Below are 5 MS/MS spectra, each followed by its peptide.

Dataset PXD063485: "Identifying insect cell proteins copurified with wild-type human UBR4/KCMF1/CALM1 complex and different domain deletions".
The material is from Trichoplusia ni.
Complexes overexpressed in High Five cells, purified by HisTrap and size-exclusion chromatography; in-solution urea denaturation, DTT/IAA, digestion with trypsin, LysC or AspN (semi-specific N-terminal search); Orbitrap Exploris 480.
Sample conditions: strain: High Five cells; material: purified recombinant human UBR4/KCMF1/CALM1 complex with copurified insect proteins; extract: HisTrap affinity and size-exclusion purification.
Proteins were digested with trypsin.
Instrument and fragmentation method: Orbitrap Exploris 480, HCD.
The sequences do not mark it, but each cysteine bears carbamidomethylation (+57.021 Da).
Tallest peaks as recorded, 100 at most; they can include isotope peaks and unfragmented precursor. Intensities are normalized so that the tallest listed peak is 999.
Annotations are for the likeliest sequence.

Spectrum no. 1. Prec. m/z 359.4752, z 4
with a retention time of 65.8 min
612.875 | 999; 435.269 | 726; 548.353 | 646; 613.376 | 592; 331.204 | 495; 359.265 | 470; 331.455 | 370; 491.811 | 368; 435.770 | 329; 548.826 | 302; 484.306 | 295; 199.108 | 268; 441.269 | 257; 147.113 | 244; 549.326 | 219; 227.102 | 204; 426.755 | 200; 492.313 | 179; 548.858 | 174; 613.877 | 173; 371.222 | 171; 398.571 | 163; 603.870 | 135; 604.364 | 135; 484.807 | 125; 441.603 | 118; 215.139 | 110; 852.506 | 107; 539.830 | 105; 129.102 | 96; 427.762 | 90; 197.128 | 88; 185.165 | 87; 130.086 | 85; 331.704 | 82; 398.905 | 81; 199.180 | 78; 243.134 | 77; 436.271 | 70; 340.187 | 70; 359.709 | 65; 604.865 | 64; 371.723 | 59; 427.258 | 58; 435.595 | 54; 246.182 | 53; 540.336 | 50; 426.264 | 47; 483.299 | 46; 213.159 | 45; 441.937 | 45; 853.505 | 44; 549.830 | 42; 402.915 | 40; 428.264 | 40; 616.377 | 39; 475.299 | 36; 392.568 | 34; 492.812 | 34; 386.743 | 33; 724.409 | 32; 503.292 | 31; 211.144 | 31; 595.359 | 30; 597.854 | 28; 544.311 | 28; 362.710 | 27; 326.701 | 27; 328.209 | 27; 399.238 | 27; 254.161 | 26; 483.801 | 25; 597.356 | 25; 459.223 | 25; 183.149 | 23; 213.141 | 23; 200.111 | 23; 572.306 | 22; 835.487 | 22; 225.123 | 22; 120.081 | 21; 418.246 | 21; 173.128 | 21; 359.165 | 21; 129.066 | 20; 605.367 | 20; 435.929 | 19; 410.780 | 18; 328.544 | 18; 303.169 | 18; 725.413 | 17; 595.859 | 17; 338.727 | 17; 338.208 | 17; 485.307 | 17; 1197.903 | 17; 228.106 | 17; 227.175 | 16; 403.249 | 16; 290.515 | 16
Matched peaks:
147.11	y1+ +K
503.29	y4+ +ARE
616.38	y5+ +I
386.74	y6++ +R
435.27	y7++ +P
290.52	y7+++
491.81	y8++ +I
328.21	y8+++
548.35	y9++ +I
612.88	y10++ +E
441.27	y11+++ +P
331.20	y11++++
211.14	b2+ +LP
340.19	b3+ +E
129.10	y1-H2O+
130.09	y1-NH3+
852.51	y7-NH3+
426.26	y7-H2O++
426.76	y7-NH3++
483.30	y8-NH3++
603.87	y10-H2O++
604.36	y10-NH3++
183.15	a2+
199.11	internal-PE-CO
199.18	internal-II-CO
215.14	internal-EI-CO
225.12	internal-EI-H2O
227.10	internal-PE
227.18	internal-II
243.13	internal-EI
254.16	internal-PR
200.11	internal-PE-CO isotope
228.11	internal-PE isotope
328.54	y8+++ isotope
331.46	y11++++ isotope
331.70	y11++++ 2nd isotope
427.26	y7-NH3++ isotope
435.77	y7++ isotope
436.27	y7++ 2nd isotope
441.60	y11+++ isotope
441.94	y11+++ 2nd isotope
483.80	y8-NH3++ isotope
492.31	y8++ isotope
492.81	y8++ 2nd isotope
548.86	y9++ isotope
604.87	y10-NH3++ isotope
605.37	y10-NH3++ 2nd isotope
613.38	y10++ isotope
613.88	y10++ 2nd isotope
853.51	y7-NH3+ isotope
Peptide: LPEIIPRIAREK
Match probability: 99%
Runners-up: -
Formula: C65H115N19O17
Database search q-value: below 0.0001

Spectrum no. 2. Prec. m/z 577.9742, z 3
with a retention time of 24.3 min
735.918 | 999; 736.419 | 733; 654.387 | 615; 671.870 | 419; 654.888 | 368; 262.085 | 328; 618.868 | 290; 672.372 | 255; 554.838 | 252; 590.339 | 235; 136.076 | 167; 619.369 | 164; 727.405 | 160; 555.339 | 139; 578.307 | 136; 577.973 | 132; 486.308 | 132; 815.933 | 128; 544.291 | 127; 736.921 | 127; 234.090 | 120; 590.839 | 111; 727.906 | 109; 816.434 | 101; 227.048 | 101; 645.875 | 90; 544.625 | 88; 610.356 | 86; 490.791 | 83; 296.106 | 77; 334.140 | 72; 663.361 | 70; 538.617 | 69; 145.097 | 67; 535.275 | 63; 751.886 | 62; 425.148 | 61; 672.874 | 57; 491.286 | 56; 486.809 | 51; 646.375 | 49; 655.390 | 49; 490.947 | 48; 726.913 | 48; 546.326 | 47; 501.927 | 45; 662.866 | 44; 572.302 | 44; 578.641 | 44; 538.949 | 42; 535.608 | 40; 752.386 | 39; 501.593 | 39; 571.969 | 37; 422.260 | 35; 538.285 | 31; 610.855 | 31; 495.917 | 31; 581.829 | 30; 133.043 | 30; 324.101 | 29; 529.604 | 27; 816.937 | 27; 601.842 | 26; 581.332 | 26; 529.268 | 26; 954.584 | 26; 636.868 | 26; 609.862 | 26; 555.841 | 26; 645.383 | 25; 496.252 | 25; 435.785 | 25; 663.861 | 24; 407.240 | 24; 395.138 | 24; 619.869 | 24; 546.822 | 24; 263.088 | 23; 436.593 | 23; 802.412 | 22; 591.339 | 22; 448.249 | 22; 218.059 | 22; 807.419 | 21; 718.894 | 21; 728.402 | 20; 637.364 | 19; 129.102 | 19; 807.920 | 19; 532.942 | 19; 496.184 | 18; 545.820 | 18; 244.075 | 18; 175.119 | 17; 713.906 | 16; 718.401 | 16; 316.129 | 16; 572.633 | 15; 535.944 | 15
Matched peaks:
435.79	y7++
486.31	y8++ +T
554.84	y9++ +H
618.87	y10++ +Q
654.39	y11++ +A
436.59	y11+++
735.92	y12++ +Y
490.95	y12+++
815.93	y13++ +C
544.29	y13+++
262.09	b2+ +TC
425.15	b3+ +Y
496.18	b4+ +A
129.10	y1-H2O+
954.58	y8-NH3+
546.33	y9-NH3++
609.86	y10-H2O++
610.36	y10-NH3++
645.38	y11-H2O++
645.88	y11-NH3++
726.91	y12-H2O++
727.41	y12-NH3++
807.42	y13-NH3++
244.08	b2-H2O+
234.09	a2+
571.97	precursor-H2O+++
572.30	precursor-NH3+++
577.97	precursor+++
296.11	internal-CY-CO
324.10	internal-CY
395.14	internal-CYA
133.04	imm(C(cam))
136.08	imm(Y)
263.09	b2+ isotope
486.81	y8++ isotope
491.29	y12+++ isotope
544.63	y13+++ isotope
555.34	y9++ isotope
555.84	y9++ 2nd isotope
572.63	precursor-NH3+++ isotope
578.31	precursor+++ isotope
578.64	precursor+++ 2nd isotope
610.86	y10-NH3++ isotope
619.37	y10++ isotope
619.87	y10++ 2nd isotope
646.38	y11-NH3++ isotope
654.89	y11++ isotope
655.39	y11++ 2nd isotope
727.91	y12-NH3++ isotope
728.40	y12-NH3++ 2nd isotope
736.42	y12++ isotope
736.92	y12++ 2nd isotope
807.92	y13-NH3++ isotope
816.43	y13++ isotope
816.94	y13++ 2nd isotope
Peptide: TCYAQHTQVRAIRK
Match probability: 99%
Runners-up: -
Formula: C73H122N26O21S
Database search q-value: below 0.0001

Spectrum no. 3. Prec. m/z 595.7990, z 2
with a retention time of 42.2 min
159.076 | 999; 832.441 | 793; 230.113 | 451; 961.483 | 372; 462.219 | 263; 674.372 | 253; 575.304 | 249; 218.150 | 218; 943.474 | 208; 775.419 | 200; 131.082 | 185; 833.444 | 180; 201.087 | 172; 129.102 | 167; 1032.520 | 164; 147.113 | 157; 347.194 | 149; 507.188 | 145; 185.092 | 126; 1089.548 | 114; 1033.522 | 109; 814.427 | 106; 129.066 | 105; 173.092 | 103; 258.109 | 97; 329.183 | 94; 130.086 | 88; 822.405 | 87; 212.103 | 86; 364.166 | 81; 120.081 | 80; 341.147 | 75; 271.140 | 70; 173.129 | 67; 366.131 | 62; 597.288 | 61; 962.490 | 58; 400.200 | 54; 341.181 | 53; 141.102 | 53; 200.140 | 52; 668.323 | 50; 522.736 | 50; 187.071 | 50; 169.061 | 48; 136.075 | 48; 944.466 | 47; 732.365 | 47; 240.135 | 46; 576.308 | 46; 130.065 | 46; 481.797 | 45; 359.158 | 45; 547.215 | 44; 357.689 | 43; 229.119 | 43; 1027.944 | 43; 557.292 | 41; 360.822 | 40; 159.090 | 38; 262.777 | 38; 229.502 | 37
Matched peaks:
147.11	y1+ +K
218.15	y2+ +A
347.19	y3+ +E
462.22	y4+ +D
575.30	y5+ +L
674.37	y6+ +V
775.42	y7+ +T
832.44	y8+ +G
961.48	y9+ +E
1032.52	y10+ +A
1089.55	y11+ +G
159.08	b2+ +TG
230.11	b3+ +A
359.16	b4+ +E
129.10	y1-H2O+
130.09	y1-NH3+
200.14	y2-H2O+
329.18	y3-H2O+
557.29	y5-H2O+
814.43	y8-H2O+
943.47	y9-H2O+
212.10	b3-H2O+
341.15	b4-H2O+
131.08	a2+
129.07	internal-GA
169.06	internal-EG-H2O
173.09	internal-AE-CO
187.07	internal-EG
201.09	internal-AE
229.12	internal-LD
258.11	internal-GAE
576.31	y5+ isotope
833.44	y8+ isotope
962.49	y9+ isotope
1033.52	y10+ isotope
Peptide: TGAEGTVLDEAK
Match probability: 99%
Runners-up: -
Formula: C49H83N13O21
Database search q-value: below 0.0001

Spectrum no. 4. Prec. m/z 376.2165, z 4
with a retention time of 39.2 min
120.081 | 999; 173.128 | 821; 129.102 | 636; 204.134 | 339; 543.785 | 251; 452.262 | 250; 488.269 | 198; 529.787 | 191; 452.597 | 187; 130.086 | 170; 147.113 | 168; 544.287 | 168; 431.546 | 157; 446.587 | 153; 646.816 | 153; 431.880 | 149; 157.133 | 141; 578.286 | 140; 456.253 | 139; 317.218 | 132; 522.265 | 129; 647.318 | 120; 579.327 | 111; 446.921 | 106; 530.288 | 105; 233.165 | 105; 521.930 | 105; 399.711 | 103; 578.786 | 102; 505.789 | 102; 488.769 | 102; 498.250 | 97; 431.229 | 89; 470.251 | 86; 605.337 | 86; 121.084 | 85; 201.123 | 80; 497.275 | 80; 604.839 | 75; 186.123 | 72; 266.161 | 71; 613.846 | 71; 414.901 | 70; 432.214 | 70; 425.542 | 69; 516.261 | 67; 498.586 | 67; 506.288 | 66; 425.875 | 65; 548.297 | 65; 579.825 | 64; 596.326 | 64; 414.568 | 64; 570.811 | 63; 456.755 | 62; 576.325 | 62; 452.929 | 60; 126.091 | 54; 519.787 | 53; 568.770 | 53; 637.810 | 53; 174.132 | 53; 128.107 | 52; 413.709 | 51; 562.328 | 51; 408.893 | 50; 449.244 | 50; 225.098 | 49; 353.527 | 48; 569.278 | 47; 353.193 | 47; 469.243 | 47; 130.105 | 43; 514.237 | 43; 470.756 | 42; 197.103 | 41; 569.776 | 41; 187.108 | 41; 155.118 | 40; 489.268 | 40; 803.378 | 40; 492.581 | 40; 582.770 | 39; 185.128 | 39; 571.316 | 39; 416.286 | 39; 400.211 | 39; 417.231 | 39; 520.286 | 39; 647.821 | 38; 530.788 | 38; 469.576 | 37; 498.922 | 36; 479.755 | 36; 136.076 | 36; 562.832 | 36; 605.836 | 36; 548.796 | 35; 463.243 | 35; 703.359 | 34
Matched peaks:
147.11	y1+ +K
204.13	y2+ +G
317.22	y3+ +L
416.29	y4+ +V
414.57	y10+++
452.26	y11+++ +L
431.23	b6++
479.76	b7++ +P
543.79	b8++ +Q
129.10	y1-H2O+
130.09	y1-NH3+
186.12	y2-H2O+
187.11	y2-NH3+
233.17	a2+
120.08	imm(F)
121.08	imm(F) isotope
130.11	y1-H2O+ isotope
414.90	y10+++ isotope
452.60	y11+++ isotope
452.93	y11+++ 2nd isotope
544.29	b8++ isotope
Peptide: FLQRRCPQVLGK
Match probability: 99%
Runners-up: -
Formula: C66H112N22O16S
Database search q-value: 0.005

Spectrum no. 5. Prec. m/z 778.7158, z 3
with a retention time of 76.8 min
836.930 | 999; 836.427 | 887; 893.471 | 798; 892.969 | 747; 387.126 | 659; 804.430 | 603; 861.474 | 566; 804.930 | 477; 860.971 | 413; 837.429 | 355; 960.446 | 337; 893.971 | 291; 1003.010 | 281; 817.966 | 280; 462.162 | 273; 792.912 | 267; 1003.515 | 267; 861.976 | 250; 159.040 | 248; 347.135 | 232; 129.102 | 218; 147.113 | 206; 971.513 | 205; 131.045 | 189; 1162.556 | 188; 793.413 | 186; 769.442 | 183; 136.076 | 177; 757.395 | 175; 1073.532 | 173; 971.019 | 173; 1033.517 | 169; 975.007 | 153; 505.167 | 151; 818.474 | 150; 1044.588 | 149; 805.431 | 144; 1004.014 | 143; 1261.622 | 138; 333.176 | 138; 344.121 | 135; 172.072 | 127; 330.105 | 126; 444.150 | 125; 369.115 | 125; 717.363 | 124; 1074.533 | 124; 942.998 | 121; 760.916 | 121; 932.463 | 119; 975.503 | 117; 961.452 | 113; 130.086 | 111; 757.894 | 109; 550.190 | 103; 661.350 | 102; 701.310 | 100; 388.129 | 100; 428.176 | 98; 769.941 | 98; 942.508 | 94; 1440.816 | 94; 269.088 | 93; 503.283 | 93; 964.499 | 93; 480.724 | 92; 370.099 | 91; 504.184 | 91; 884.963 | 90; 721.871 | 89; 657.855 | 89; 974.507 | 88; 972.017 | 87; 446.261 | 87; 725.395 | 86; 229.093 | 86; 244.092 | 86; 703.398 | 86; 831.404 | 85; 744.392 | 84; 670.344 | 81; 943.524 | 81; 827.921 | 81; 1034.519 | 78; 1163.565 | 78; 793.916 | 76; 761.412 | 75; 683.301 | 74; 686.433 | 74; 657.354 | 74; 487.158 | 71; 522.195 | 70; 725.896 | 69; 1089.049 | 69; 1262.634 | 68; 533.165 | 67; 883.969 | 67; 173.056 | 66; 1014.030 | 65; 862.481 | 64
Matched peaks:
147.11	y1+ +K
503.28	y4+ +NEI
703.40	y6+ +SI
932.46	y8+ +ND
1033.52	y9+ +T
1162.56	y10+ +E
1261.62	y11+ +V
717.36	b6+
831.40	b7+ +N
960.45	b8+ +E
480.72	b8++
1073.53	b9+ +I
129.10	y1-H2O+
130.09	y1-NH3+
961.45	b8+ isotope
1034.52	y9+ isotope
1074.53	b9+ isotope
1163.57	y10+ isotope
1262.63	y11+ isotope
Peptide: KVESLCNEIVETNDSINEIK
Match probability: 90%
Runners-up: -
Formula: C97H164N26O38S
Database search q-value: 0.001